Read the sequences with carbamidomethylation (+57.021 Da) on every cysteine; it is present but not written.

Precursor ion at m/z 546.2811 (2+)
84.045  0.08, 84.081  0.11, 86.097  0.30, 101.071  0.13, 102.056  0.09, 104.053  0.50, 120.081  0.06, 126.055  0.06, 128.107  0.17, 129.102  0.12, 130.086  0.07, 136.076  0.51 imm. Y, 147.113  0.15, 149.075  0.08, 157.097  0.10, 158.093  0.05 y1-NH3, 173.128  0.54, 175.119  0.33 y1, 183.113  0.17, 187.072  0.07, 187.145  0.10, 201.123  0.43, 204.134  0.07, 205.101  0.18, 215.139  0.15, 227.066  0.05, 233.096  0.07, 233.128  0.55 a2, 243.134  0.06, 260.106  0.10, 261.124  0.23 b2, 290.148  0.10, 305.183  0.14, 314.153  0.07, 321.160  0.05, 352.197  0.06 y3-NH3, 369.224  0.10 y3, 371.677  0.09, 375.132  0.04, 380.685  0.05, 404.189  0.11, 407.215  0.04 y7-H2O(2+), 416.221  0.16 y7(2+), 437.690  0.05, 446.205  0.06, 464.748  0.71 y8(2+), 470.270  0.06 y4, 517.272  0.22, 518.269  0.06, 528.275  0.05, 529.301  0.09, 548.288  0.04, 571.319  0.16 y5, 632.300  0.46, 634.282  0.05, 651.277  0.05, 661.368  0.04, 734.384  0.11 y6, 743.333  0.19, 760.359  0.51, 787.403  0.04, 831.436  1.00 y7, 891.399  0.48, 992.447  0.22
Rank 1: YPPYTTPPR, probability 99%
Modifications: none
Precursor mass error: +2.7 ppm
Matched intensity: 36%
From protein: Kinesin-like protein KIF1C (KIF1C, O43896)
Protein positions: 1078-1086
Species: Homo sapiens
Neutral mass: 1090.548 Da

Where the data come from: Derived from Homo sapiens. Sample details: treatment: bait: biotinylated LINC00955 RNA probe. Digestion: trypsin. MS/MS on Q Exactive HF, fragmentation by HCD.